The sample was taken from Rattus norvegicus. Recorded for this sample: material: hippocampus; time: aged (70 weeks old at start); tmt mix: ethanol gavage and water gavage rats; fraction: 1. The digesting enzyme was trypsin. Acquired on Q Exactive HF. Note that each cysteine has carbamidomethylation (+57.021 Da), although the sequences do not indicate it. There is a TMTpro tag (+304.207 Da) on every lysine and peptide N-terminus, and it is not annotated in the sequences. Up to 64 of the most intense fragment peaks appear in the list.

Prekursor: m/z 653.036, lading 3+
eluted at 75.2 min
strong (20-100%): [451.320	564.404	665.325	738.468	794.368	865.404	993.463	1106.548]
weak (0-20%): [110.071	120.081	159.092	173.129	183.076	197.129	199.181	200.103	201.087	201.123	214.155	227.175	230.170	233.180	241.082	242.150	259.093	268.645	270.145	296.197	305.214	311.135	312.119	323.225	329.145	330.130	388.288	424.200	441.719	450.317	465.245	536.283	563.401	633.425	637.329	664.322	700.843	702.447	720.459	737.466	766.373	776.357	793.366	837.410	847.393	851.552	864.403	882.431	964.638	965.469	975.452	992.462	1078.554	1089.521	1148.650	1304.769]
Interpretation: CAEEAQLISSLK
Estimated confidence: near certain, 99%
Mods: only the fixed ones
Formula: C72[13C]14H147N17[15N]4O27S
Calculated mass: 1956.0847 Da
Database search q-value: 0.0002
Protein: Epidermal growth factor receptor pathway substrate 15 (Eps15, A0A8I5YC99)
Position in protein: 455-466
Protein's organism: Rattus norvegicus
Measured neutral mass: 1956.086 Da
Order not shown by the fragments: none
Peak assignments:
173.129 int IS-CO
183.076 int AE-H2O
199.181 int LI-CO
200.103 int AQ
201.087 int AE
201.123 int IS
214.155 int QL-CO
227.175 int LI
241.082 int EE-H2O
242.150 int QL
259.093 int EE
305.214 cleaved tag
311.135 int EAQ-H2O
312.119 int AEE-H2O
329.145 int EAQ
330.130 int AEE
451.320 y1
465.245 b1
536.283 b2
564.404 y2
633.425 y3-H2O
637.329 a3
665.325 b3
720.459 y4-H2O
738.468 y4
766.373 a4
776.357 b4-H2O
794.368 b4
837.410 a5
847.393 b5-H2O
851.552 y5
865.404 b5
964.638 y6
965.469 a6
975.452 b6-H2O
993.463 b6
1078.554 a7
1089.521 b7-NH3
1106.548 b7